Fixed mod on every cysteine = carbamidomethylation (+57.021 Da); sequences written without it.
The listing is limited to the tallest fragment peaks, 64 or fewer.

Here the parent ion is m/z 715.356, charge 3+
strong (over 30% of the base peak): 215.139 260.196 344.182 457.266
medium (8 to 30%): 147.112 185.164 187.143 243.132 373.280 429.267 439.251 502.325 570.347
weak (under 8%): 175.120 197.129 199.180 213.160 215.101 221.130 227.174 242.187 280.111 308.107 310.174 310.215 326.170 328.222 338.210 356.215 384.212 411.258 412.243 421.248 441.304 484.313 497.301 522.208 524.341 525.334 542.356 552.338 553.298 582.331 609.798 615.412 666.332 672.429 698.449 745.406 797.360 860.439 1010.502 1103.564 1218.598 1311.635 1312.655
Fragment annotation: y1 +K at 147.112 | y2 +Y at 310.174 | y4 +KD at 553.298 | y6 +ED at 797.360 | y11 at 1311.635 | b2 +VI at 213.160 | b15^2 at 860.439 | a2 at 185.164
Proposed sequence: VICFVDVSTLNVEDKDYK
Conf.: 90%
Alternative assignments: none
Formula: C95H150N22O32S; Share of listed intensity explained: 7%; Neutral mass: 2143.046 Da; Order taken from the database: V1-I2, C3-V7, S8-V12, E13-D14

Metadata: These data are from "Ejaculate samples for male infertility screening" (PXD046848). The origin of the sample is Homo sapiens. Cleaved with trypsin. These spectra were measured on Q Exactive HF.